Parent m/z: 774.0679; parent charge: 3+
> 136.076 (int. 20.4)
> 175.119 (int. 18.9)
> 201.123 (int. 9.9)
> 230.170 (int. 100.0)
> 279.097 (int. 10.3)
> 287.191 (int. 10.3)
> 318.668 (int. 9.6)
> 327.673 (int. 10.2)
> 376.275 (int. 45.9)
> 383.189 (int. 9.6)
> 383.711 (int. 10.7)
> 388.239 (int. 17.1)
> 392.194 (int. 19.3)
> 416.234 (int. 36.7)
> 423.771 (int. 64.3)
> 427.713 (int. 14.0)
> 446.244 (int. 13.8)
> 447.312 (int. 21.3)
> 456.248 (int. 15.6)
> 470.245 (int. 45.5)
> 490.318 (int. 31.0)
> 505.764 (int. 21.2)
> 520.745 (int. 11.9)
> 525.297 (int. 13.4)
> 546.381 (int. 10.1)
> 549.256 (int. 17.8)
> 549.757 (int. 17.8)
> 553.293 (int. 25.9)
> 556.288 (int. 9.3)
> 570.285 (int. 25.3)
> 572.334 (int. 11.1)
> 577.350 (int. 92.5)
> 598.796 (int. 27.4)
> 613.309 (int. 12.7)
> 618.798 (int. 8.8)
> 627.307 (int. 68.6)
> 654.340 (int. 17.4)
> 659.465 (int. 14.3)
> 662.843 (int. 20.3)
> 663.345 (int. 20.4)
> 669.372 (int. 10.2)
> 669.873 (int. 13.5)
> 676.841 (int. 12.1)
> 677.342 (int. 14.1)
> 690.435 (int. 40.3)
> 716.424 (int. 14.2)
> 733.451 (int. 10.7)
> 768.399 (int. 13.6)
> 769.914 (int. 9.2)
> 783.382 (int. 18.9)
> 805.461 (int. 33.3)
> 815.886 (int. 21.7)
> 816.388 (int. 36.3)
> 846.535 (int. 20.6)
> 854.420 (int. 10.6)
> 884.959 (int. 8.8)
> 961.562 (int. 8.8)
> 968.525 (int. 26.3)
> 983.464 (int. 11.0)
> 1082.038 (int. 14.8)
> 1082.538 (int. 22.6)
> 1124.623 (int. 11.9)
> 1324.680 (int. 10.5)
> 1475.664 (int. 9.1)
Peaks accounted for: [(175.12, "y1"), (733.45, "y4"), (846.54, "y5"), (423.77, "y5 2+"), (961.56, "y6"), (1124.62, "y7"), (669.37, "y10 2+"), (287.19, "b1"), (416.23, "b2"), (553.29, "b3"), (654.34, "b4"), (327.67, "b4 2+"), (783.38, "b5"), (392.19, "b5 2+"), (854.42, "b6"), (427.71, "b6 2+"), (983.46, "b7"), (520.75, "b8 2+"), (549.26, "b9 2+"), (598.80, "b10 2+"), (716.42, "y4-NH3"), (318.67, "b4-H2O 2+"), (383.19, "b5-H2O 2+"), (388.24, "a2"), (525.30, "a3"), (768.40, "precursor-NH3 3+"), (136.08, "imm. Y"), (230.17, "tag ion"), (549.76, "b9 2+ isotope"), (669.87, "y10 2+ isotope")]
Match: [TMT6plex]-GEHTEAEGGVYDISNK[TMT6plex]R
Confidence in the match: 0.99
Molecular formula: C93[13C]8H160N26[15N]2O34
Precursor error: -1.8 ppm
Backbone bonds with an ion: 14 of 16
From protein: Arginine kinase 1 (Argk1, P48610)
Taxon: Drosophila melanogaster
Precursor neutral mass: 2319.182 Da
Stretches of unproven order: S14-K16

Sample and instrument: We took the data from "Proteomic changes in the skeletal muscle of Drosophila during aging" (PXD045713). Organism of origin: Drosophila melanogaster. Enzymatic digestion was performed using trypsin. Acquisition details: instrument Orbitrap Fusion, fragmentation HCD.